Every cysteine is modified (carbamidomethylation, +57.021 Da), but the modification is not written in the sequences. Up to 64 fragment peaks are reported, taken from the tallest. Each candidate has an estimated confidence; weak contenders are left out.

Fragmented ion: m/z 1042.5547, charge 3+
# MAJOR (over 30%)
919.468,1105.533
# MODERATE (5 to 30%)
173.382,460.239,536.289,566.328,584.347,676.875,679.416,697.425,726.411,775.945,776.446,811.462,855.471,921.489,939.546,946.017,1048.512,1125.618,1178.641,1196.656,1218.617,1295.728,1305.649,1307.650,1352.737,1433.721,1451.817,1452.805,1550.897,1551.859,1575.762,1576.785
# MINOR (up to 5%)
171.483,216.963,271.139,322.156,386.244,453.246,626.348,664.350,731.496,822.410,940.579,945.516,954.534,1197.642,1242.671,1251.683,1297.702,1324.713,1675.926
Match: SLGGVGLIELGEAVGVVAAQSIGEPGTQLTM[Oxidation]R [0.99]
PTMs: oxidation on M31
Elemental formula: C134H229N37O46S
Calculated mass: 3124.6438 Da
Error: -0.5 ppm
Share of listed intensity explained: 69%
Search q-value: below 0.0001
Protein: DNA-directed RNA polymerase subunit beta' (rpoC, A0A0D8FX28)
Residues: 975-1006
Species: Ferrimicrobium acidiphilum
Measured neutral mass: 3124.642 Da
Residues the ladder does not order: S1-L7, E9-L10, G11-E12, G26-T27, L29-T30, M31-R32
Peak assignments: 271.14: internal AAQ, 322.16: y2, 453.25: b6-H2O, 460.24: y8^2+, 536.29: y4, 566.33: b7-H2O, 584.35: b7, 664.35: y5, 679.42: b8-H2O, 697.43: b8, 822.41: y7, 855.47: y8-CH4SO, 919.47: y8, 939.55: b10, 1048.51: y9, 1105.53: y10, 1125.62: b12, 1178.64: b13-H2O, 1196.66: b13, 1218.62: y11, 1295.73: b14, 1305.65: y12, 1352.74: b15, 1433.72: y13, 1451.82: b16, 1550.90: b17

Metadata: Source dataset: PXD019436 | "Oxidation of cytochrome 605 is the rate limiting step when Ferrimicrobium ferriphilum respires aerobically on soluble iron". Species of origin: Ferrimicrobium acidiphilum DSM 19497. Conditions of this sample: strain: DSM 19497; material: cells. Digestion: trypsin. Mass spectrometer Orbitrap Fusion, fragmentation HCD.